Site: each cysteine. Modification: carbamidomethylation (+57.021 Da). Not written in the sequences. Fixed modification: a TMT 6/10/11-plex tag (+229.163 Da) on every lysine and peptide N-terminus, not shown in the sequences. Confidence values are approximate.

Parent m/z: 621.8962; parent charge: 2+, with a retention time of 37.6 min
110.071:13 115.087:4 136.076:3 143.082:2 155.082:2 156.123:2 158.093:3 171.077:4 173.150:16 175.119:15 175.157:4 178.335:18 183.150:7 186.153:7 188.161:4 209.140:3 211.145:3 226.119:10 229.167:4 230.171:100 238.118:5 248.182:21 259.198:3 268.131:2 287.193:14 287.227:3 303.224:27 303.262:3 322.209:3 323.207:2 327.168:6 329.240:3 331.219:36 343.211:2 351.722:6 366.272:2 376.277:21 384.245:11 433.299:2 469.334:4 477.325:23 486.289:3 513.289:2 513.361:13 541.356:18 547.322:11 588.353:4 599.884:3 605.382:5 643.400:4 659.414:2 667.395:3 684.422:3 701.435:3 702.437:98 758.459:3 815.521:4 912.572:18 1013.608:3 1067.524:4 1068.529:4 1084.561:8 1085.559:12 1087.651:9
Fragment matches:
- 376.28: y1+
- 477.33: y2+
- 605.38: y3+
- 702.44: y4+
- 351.72: y4++
- 815.52: y5+
- 912.57: y6+
- 331.22: b1+
- 541.36: b3+
- 588.35: y3-NH3+
- 684.42: y4-H2O+
- 343.21: y4-NH3++
- 303.22: a1+
- 513.36: a3+
- 183.15: internal PI-CO
- 211.15: internal PI
- 226.12: internal PQ
- 327.17: internal PQT
- 230.17: cleaved tag
Peptide candidates:
  TPIPQTK [confident, 99%]
Modifications: only the fixed ones; Formula: C51[13C]8H101N11[15N]2O15; Share of listed intensity explained: 61%; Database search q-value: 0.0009; Source protein: Titin (TTN, Q8WZ42); Location: 23320-23326; Taxon: Homo sapiens

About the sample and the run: Sample: Homo sapiens. The study screens proteins in lower extremity arteries from patients with type 2 diabetes and from non-diabetic controls to find therapeutic targets for diabetic vascular complications. Three diabetic and three control artery samples, obtained at amputation, were labelled with a 6-plex TMT and measured together in repeated injections. Sample conditions: material: lower extremity artery. Proteins were cut into peptides with trypsin. Measured on TripleTOF 5600 (HCD).